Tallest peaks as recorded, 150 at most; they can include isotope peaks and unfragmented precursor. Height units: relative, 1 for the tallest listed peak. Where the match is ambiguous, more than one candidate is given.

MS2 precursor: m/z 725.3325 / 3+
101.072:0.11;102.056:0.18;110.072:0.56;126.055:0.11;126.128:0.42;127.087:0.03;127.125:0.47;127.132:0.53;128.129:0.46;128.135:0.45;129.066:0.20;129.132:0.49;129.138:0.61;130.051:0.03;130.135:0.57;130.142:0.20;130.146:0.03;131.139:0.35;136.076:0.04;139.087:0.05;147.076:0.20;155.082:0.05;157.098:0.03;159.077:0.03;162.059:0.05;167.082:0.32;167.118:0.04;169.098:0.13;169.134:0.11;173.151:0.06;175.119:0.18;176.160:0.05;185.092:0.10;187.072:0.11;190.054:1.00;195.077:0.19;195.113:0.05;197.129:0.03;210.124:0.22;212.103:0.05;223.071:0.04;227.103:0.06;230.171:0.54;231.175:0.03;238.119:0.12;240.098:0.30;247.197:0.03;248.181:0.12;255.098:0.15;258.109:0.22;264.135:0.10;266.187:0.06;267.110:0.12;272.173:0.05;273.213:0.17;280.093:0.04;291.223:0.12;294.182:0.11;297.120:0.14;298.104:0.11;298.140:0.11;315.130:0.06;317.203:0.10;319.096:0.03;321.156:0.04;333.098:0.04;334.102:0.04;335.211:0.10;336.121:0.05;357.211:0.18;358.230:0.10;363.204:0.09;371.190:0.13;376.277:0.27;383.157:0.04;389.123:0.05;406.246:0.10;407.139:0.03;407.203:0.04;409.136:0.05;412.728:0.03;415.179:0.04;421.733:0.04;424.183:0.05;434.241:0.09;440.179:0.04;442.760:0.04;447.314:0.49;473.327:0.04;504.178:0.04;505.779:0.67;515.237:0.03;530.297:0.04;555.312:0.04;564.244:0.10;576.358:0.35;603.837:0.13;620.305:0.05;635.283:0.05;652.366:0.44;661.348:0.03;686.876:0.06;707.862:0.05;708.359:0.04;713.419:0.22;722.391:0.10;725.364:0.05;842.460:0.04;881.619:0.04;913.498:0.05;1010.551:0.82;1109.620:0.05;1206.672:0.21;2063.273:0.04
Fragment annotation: 101.07 Imm-Q, 102.06 Imm-E, 110.07 Imm-H, 126.13 reporter, 127.13 reporter, 127.13 reporter, 128.13 reporter, 128.14 reporter, 129.13 reporter, 129.14 reporter, 130.14 reporter, 130.14 reporter, 130.15 reporter, 131.14 reporter, 159.08 internal-GE-CO, 162.06 a(1)+, 167.12 internal-PP-CO, 169.10 internal-PA, 169.13 internal-PV-CO, 187.07 internal-GE, 190.05 b(1)+, 195.11 internal-PP, 197.13 internal-PV, 230.17 intact tag, 231.18 intact tag iso1, 240.10 internal-EQ-H2O, 255.10 b(2)-CH4SO+, 258.11 internal-EQ, 267.11 internal-EH, 294.18 internal-PPV, 297.12 internal-EQG-H2O, 298.14 internal-PAE, 315.13 internal-EQG, 319.10 b(2)+, 357.21 y(4)++, 376.28 y(1)+, 383.16 b(3)-CH4SO+, 412.73 y(5)-H2O++, 421.73 y(5)++, 440.18 b(4)-CH4SO+, 447.31 y(2)+, 504.18 b(4)+, 505.78 y(7)++, 555.31 y(8)++, 564.24 internal-PAEHE, 576.36 y(3)+, 603.84 y(9)++, 635.28 internal-PAEHEA, 652.37 y(10)++, 686.88 y(11)-H3PO4++, 713.42 y(4)+, 722.39 y(12)-H3PO4++, 842.46 y(5)+, 913.50 y(6)+, 1010.55 y(7)+, 1109.62 y(8)+, 1206.67 y(9)+
Best candidate: (ac)-M(ox)EQGEAS(ph)PPVPAEHEAK(tmt) - high
Molecular formula: C86[13C]4H142N22[15N]O35PS
Monoisotopic mass: 2172.9602 Da
Mass error: +7.1 ppm
Intensity explained: 75%
Backbone bonds with an ion: 13 of 16
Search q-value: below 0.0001
Source protein: Rho guanine nucleotide exchange factor 10 (Arhgef10, Q8C033)
Position in protein: 1-17
Taxon: Mus musculus
Measured neutral mass: 2172.976 Da
Order taken from the database: Q3-G4, E5-S7

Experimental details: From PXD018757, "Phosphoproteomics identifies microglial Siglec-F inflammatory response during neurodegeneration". Species sampled: Mus musculus. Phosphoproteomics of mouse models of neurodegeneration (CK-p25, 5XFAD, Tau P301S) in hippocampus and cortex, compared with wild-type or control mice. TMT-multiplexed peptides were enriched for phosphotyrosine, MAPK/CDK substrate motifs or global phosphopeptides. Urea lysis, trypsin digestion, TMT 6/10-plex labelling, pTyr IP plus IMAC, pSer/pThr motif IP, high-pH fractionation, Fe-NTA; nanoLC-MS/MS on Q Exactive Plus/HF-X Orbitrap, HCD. The sample: method: TMT labelled, phosphopeptide enrichment, LC-MS/MS. Peptides were produced with trypsin as the protease. Ion dissociation was performed by HCD.